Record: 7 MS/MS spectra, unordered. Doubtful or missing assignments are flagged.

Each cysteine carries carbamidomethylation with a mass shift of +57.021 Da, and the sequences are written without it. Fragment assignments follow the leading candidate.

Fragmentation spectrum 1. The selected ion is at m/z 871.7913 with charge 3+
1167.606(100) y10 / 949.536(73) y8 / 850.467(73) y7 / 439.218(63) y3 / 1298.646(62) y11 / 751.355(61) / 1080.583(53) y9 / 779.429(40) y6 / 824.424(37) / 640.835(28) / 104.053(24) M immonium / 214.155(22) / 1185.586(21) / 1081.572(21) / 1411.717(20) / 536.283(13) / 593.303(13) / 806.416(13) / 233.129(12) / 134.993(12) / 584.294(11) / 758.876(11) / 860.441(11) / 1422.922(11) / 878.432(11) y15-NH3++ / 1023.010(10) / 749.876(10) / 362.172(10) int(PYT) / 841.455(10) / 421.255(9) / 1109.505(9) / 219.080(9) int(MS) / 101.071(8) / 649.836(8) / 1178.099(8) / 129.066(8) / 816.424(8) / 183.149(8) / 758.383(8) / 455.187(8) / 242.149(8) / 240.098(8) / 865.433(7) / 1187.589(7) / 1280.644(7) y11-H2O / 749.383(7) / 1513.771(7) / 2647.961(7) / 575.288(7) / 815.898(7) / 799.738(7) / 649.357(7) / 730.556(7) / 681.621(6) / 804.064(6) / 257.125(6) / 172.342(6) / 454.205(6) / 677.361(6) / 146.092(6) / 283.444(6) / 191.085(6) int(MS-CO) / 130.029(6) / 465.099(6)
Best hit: KEGRQ(+0.98)IKPYTLMSMVANLLYEK (confidence 0.60) or KEGRQIKPYTLMSMVANLLYEK isolated at M+1 (confidence 0.30) or another sequence or form (confidence 0.10)
Neutral mass: 2612.352 Da

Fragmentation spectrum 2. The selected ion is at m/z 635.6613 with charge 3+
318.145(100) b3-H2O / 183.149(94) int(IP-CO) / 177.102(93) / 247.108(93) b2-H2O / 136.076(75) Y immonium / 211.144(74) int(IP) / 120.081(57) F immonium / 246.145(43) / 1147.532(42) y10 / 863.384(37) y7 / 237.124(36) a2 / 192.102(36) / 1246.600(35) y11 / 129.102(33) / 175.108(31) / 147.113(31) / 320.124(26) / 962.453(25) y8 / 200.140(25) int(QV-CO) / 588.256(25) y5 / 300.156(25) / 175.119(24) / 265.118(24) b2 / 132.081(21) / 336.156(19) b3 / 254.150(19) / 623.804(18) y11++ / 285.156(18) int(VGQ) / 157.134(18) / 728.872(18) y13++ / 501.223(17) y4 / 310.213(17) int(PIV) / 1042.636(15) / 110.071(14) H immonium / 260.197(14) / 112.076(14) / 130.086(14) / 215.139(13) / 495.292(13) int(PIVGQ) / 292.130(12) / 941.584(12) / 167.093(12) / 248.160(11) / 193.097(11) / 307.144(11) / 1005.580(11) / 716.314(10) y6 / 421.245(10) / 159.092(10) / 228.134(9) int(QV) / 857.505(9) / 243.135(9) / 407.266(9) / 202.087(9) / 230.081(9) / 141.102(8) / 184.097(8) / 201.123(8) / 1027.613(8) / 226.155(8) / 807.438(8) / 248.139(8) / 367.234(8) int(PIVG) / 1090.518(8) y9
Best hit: YTAIPIVGQVFQSHCKG (confidence 0.99)
Modifications: only the fixed ones | Chemical formula: C86H133N23O24S | Monoisotopic mass: 1903.9615 Da | Cleavages seen: 11 of 16 | Neutral mass: 1903.962 Da

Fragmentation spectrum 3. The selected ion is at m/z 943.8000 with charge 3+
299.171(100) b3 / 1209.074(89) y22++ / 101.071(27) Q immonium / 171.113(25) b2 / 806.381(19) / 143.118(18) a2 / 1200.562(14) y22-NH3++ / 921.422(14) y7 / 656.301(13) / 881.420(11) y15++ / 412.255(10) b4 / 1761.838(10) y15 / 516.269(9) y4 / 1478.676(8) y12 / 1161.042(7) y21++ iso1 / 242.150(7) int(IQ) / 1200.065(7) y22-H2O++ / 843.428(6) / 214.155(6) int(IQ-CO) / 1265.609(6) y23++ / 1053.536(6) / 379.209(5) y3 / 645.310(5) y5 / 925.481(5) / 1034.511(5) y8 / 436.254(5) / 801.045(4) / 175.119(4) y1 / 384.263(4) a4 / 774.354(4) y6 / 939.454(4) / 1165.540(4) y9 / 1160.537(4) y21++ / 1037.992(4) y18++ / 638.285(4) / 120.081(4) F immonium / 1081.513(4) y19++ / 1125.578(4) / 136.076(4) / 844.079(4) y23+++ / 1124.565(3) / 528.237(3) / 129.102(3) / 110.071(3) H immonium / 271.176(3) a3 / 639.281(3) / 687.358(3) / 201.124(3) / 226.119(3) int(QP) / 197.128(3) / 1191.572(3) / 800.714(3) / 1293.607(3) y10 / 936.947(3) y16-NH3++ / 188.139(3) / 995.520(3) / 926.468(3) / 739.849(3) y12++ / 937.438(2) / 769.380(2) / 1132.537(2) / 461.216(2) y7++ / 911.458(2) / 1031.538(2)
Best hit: GIQLPGTSGQQPSVGQQMIFEEHGFR isolated at M+1 (confidence 0.90)
Modifications: none | Chemical formula: C123H190N36O39S | Monoisotopic mass: 2827.3712 Da | Cleavages seen: 17 of 25 | Neutral mass: 2828.378 Da (M+1 peak)

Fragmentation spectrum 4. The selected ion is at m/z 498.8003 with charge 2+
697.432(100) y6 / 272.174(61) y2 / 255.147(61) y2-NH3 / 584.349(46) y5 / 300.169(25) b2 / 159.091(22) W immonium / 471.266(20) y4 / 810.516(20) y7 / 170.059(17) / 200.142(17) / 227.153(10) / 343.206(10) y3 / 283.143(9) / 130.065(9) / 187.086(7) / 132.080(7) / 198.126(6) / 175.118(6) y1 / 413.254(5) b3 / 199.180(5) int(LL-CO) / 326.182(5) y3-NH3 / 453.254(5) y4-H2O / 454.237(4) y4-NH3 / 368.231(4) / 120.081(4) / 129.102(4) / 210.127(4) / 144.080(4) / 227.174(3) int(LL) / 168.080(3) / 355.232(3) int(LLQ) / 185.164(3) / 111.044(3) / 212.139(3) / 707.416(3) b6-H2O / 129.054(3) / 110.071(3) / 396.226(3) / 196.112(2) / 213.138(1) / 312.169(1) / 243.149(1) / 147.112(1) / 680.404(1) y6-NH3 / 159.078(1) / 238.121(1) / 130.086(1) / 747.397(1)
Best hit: WLLLQAPR (confidence 0.99)
Modifications: none | Chemical formula: C48H77N13O10 | Monoisotopic mass: 995.5916 Da | Cleavages seen: 7 of 7 | Neutral mass: 995.586 Da

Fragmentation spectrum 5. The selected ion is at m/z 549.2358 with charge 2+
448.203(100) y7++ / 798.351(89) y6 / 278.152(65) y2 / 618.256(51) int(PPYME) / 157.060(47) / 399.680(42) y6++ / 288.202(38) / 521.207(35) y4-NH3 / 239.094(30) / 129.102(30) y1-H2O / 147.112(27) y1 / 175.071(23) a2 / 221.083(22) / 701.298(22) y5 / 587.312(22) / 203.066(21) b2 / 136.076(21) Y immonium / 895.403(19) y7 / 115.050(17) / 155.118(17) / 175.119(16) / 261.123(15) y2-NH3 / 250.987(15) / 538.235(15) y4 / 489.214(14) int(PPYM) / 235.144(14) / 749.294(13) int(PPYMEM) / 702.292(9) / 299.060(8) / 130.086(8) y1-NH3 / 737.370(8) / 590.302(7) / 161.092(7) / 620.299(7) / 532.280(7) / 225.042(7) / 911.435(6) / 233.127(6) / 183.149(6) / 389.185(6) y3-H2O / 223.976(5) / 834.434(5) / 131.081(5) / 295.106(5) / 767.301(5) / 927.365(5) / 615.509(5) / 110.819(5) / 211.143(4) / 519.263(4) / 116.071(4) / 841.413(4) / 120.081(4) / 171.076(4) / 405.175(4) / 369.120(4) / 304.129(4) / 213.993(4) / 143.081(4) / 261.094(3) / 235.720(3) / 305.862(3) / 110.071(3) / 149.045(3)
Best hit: SDPPYMEMK (confidence 0.99)
Modifications: none | Chemical formula: C47H72N10O16S2 | Monoisotopic mass: 1096.4569 Da | Cleavages seen: 6 of 8 | Neutral mass: 1096.457 Da

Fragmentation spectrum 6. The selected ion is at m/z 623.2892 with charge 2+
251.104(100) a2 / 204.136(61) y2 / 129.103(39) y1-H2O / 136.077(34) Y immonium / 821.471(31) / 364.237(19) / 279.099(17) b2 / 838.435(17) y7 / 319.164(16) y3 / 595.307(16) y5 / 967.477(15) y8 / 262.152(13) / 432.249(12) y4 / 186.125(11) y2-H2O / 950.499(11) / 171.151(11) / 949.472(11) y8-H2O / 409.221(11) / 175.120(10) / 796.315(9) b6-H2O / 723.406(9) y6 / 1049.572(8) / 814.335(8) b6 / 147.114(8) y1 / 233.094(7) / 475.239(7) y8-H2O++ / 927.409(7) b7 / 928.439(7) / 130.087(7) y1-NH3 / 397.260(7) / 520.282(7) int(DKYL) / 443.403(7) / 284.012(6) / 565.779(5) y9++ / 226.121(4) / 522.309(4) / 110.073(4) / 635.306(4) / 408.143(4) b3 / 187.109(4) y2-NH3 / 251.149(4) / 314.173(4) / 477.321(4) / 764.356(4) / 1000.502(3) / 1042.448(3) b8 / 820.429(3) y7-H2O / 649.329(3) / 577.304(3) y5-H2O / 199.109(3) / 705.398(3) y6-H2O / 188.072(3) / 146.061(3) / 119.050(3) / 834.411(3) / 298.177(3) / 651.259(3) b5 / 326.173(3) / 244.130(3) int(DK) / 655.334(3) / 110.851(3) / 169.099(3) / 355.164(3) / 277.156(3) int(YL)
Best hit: DYEDKYLDGK (confidence 0.99)
Modifications: none | Chemical formula: C55H80N12O21 | Monoisotopic mass: 1244.5561 Da | Cleavages seen: 9 of 9 | Neutral mass: 1244.564 Da

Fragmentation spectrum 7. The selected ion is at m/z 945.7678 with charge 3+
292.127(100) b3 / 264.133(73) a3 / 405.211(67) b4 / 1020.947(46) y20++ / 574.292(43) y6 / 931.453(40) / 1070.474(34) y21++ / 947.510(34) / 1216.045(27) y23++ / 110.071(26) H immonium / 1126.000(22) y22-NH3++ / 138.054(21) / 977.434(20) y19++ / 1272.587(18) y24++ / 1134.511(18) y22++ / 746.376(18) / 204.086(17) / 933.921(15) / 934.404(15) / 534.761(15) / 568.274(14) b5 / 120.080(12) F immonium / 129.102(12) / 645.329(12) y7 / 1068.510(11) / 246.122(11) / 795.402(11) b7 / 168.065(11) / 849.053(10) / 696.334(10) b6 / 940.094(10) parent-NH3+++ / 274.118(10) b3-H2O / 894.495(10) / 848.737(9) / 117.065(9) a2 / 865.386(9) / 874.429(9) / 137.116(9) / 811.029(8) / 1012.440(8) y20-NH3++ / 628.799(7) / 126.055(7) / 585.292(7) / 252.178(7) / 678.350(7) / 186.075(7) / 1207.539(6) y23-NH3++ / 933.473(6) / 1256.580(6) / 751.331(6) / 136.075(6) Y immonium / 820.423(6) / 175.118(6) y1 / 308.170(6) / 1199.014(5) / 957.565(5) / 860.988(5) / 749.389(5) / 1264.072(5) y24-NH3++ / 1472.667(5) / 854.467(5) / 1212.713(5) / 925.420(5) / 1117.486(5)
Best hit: GSFLYQVSTHEQSESTHGQSAPSTGGR (confidence 0.90)
Modifications: none | Chemical formula: C118H179N37O45 | Monoisotopic mass: 2834.2856 Da | Cleavages seen: 9 of 26 | Neutral mass: 2834.282 Da

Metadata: The sample analysed here came from Homo sapiens. Ions fragmented via HCD.